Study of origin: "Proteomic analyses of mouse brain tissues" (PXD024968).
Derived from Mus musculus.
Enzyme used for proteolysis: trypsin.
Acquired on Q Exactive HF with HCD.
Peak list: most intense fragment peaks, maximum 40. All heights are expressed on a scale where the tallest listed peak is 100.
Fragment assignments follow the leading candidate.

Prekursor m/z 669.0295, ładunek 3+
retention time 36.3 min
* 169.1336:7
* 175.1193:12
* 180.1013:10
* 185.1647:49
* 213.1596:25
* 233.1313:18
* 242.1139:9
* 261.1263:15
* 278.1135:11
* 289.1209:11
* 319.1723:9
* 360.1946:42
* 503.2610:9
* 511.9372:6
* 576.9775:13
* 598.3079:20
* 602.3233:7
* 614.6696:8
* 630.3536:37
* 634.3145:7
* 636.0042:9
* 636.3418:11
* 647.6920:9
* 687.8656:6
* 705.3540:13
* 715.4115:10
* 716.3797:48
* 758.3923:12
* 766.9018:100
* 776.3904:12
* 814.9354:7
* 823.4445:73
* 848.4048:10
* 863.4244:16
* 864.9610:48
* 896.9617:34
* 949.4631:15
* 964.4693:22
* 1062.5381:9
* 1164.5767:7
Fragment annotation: y1 175.1193; y11^2 630.3536; y12^2 687.8656; y13^2 716.3797; y14^2 766.9018; y15^2 823.4445; y16^2 896.9617; y16^3 598.3079; y17^3 636.0042; b2 213.1596; b3 360.1946; y14-NH3^2 758.3923; y15-NH3^2 814.9354; y16-CH4SO^2 864.9610; a2 185.1647; precursor-CH4SO^3 647.6920; int IM(+15.99)-CO 233.1313; int IM(+15.99) 261.1263; y17^3 iso1 636.3418
Best match: VIM(+15.99)ITGDNKGTAIAIC(+57.02)RR
How sure: 0.90
Molecular formula: C83H149N27O26S2
Calculated mass: 2004.0609 Da
Mass error: +2.9 ppm
Bonds covered: 8 of 17
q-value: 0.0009
Source protein: Sarcoplasmic/endoplasmic reticulum calcium ATPase 1 (Atp2a1, Q8R429)
Location: 621-638